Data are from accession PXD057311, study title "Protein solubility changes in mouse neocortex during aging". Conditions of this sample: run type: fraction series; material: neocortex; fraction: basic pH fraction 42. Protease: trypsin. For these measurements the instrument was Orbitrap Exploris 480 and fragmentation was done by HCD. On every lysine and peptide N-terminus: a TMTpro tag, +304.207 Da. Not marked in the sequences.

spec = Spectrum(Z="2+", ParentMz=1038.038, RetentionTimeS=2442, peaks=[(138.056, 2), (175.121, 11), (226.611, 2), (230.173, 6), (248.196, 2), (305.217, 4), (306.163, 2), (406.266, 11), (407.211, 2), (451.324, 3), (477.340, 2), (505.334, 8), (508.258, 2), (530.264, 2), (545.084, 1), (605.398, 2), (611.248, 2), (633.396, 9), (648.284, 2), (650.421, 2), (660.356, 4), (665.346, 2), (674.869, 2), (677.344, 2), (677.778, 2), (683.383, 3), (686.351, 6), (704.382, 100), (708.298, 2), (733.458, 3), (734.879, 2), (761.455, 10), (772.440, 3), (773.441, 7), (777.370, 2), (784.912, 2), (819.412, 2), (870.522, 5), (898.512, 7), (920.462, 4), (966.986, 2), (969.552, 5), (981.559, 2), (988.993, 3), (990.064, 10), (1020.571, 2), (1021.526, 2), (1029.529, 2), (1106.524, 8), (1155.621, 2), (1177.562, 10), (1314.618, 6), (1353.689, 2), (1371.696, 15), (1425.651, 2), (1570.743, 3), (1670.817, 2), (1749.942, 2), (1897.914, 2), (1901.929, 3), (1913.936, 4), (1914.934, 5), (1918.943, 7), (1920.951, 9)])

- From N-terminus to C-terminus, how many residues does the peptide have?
  Residue count: 16.

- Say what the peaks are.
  {"y1+ +R": 175.12, "y2+ +M": 306.16, "y3+ +T": 407.21, "y4+ +T": 508.26, "y6+ +PV": 704.38, "y7+ +D": 819.41, "y8+ +T": 920.46, "y10+ +GE": 1106.52, "y11+ +A": 1177.56, "y12+ +H": 1314.62, "y14+ +QQ": 1570.74, "b1+ +T": 406.27, "b2+ +V": 505.33, "b3+ +Q": 633.40, "b4+ +Q": 761.46, "b5+ +H": 898.51, "b6+ +A": 969.55, "b8+ +GE": 1155.62, "b10+ +TD": 1371.70, "b10++": 686.35, "b11++ +P": 734.88, "y13-NH3+": 1425.65, "b10-H2O+": 1353.69, "b10-H2O++": 677.34, "a2+": 477.34, "a3+": 605.40, "a4+": 733.46, "a5+": 870.52, "parent-NH3++": 1029.53, "intact tag": 305.22}

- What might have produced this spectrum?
  TVQQHAGETDPVTTMR
Confidence: 0.99

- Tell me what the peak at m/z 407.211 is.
  m/z 407.211, ion y3+, the last 3 residues (TMR), charge 1+.